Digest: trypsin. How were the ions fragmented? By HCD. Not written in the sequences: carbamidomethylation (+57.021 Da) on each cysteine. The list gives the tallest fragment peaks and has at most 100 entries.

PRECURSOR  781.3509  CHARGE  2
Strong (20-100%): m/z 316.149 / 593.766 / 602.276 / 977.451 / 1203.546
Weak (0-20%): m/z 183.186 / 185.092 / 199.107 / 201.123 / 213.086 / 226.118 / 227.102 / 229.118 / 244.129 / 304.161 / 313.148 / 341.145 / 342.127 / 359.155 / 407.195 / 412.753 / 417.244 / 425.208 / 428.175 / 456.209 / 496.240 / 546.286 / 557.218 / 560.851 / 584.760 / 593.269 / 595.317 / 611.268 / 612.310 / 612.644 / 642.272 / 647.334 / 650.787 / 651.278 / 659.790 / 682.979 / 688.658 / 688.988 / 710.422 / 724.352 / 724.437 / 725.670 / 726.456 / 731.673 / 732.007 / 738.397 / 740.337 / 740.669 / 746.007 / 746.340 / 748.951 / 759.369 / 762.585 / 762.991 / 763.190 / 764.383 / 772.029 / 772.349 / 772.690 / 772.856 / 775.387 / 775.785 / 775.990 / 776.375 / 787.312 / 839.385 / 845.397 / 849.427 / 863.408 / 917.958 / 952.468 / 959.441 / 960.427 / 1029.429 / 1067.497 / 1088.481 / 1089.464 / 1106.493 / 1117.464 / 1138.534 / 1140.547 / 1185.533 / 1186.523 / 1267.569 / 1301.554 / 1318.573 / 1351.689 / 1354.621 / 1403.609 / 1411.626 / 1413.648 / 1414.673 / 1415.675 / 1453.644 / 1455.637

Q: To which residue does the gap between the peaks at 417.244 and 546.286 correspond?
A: The gap equals 129.042 and corresponds to glutamate (E), which has a residue mass of 129.043.

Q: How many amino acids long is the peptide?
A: 13 residues in total.

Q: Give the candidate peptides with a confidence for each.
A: (carb)-SLDPENSETELER
Match probability: 99%

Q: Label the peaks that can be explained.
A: 185.09 internal-DP-CO | 199.11 internal-PE-CO | 201.12 internal-LD-CO | 213.09 internal-DP | 226.12 b2-H2O | 227.10 internal-PE | 229.12 internal-LD | 244.13 b2 | 304.16 y2 | 341.15 b3-H2O | 342.13 internal-DPE | 359.16 b3 | 417.24 y3 | 428.18 internal-PENS | 456.21 b4 | 546.29 y4 | 557.22 internal-PENSE | 593.27 y10-H2O++ | 593.77 y10-NH3++ | 602.28 y10++ | 647.33 y5 | 650.79 y11-H2O++ | 651.28 y11-NH3++ | 659.79 y11++ | 772.35 precursor-H2O++ | 772.86 precursor-H2O++ M+1 | 776.38 y6 | 845.40 y7-H2O | 863.41 y7 | 959.44 y8-H2O | 960.43 y8-NH3 | 977.45 y8 | 1088.48 y9-H2O | 1089.46 y9-NH3 | 1106.49 y9 | 1185.53 y10-H2O | 1186.52 y10-NH3 | 1203.55 y10 | 1301.55 y11-NH3 | 1318.57 y11 | 1413.65 y12-H2O

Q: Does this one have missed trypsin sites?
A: There are none.

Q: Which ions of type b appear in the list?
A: b2, b3 and b4.